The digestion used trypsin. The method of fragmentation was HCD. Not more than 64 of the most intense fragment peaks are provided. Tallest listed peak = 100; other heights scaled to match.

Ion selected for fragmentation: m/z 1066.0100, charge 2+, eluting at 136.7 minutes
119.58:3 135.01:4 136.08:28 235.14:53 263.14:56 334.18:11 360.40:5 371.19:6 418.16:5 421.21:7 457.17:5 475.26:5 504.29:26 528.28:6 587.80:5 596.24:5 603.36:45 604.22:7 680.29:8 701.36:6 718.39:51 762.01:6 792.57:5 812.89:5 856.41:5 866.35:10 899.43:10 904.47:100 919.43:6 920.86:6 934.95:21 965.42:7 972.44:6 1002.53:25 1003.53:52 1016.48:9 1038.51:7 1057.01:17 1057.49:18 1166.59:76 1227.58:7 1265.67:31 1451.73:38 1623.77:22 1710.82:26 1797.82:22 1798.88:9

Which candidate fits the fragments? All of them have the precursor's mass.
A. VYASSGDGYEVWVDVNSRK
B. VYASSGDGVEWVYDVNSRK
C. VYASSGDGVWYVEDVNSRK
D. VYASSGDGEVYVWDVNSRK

D = VYASSGDGEVYVWDVNSRK. Matching b and y ions: 15 for A, 16 for B, 14 for C and 19 for D.

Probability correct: 0.99
Fragment annotation: 136.08 Imm-Y, 235.14 a2, 263.14 b2, 334.18 b3, 421.21 b4, 504.29 y4, 603.36 y5, 680.29 b7, 701.36 y6-17, 718.39 y6, 866.35 b9, 899.43 y16^2, 904.47 y7, 934.95 y17^2, 965.42 b10, 1003.53 y8, 1016.48 y18^2, 1057.01 p-18^2, 1057.49 p-17^2, 1166.59 y9, 1265.67 y10, 1451.73 y12, 1623.77 y14, 1710.82 y15